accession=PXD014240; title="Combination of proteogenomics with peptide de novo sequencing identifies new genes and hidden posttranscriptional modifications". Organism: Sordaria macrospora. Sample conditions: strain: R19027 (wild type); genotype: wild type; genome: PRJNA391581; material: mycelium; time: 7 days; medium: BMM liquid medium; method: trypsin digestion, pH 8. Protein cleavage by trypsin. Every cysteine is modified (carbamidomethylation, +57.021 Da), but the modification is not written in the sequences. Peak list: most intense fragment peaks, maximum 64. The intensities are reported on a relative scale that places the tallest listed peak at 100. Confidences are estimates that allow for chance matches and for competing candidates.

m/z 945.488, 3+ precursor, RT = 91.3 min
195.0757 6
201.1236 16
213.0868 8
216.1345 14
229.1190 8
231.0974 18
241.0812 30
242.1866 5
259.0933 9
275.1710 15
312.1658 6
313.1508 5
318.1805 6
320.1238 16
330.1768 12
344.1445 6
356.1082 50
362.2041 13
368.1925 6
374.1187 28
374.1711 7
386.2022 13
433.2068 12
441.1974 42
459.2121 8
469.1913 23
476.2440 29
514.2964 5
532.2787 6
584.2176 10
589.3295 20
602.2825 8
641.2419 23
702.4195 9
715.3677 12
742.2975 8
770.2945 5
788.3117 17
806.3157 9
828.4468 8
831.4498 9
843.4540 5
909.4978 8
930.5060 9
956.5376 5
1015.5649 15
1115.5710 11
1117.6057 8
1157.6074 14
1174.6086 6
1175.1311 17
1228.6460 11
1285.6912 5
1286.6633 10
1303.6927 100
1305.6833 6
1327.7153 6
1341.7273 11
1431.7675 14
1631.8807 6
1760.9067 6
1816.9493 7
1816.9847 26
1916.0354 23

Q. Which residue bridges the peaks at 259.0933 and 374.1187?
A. For a gap of 115.0254, the match is aspartate (D), with residue mass 115.0269.

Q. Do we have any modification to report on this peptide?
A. No.

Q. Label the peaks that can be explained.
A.
ion	m/z
y2	275.1710
y3	362.2041
y4	476.2440
y5	589.3295
y6	702.4195
y7	831.4498
y11	1303.6927
y12	1431.7675
y14	1631.8807
y17	1816.9847
y18	1916.0354
y22²⁺	1174.6086
b2	259.0933
b3	374.1187
b7	806.3157
y4-NH3	459.2121
y11-H2O	1285.6912
y11-NH3	1286.6633
y15-NH3²⁺	843.4540
b2-H2O	241.0812
b3-H2O	356.1082
b4-H2O	469.1913
b5-H2O	584.2176
b6-H2O	641.2419
b7-H2O	788.3117
a2	231.0974
SL internal	201.1236
SK internal	216.1345
DI internal	229.1190
LK internal	242.1866
NSK-H2O internal	312.1658
GFL internal	318.1805
DGF internal	320.1238
NSK internal	330.1768
DID internal	344.1445
PEF internal	374.1711
IDGF internal	433.2068
PEFVE internal	602.2825
PEFVEI internal	715.3677

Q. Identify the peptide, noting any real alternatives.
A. EEDIDGFLVGGASLKPEFVEIINSKQ
Confidence: 99%

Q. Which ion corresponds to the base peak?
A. The peak at m/z 1303.6927 is the ion y11, which here means the last 11 residues (PEFVEIINSKQ), charge 1+.

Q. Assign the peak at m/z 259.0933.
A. Peak at m/z 259.0933, assigned b2: the first 2 residues (EE), charge 1+.